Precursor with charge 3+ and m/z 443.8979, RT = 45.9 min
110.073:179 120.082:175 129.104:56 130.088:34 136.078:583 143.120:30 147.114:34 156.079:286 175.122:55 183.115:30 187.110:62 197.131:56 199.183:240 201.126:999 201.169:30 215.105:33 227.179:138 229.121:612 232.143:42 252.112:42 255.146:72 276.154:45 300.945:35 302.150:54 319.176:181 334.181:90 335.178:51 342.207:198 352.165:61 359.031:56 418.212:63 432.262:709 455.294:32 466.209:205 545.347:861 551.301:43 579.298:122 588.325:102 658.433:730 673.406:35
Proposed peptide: DVHNIYGLYVH [firm, 99%]
PTMs: none
Formula: C62H88N16O17
Theoretical neutral mass: 1328.6513 Da
Explained intensity: 25%
Source protein: Neutral alpha-glucosidase AB (GANAB, Q14697)
Residues: 570-580
Protein's organism: Homo sapiens
Cleavage: one end was not made by the enzyme
Identified fragments: 136.078 = immonium Y | 156.079 = y1 | 466.209 = b4 | 110.073 = immonium H | 579.298 = b5 | 588.325 = y5 | 334.181 = internal IYG | 255.146 = y2 | 418.212 = y3 | 187.110 = a2 | 352.165 = b3 | 551.301 = a5 | 215.105 = b2

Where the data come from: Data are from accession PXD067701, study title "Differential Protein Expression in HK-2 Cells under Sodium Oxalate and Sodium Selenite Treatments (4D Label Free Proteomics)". Taxonomy: Homo sapiens. The sample: strain: HK-2; material: cells; treatment: sodium oxalate. The proteins were cleaved with trypsin. Fragment spectra were generated by HCD and measured on Q Exactive.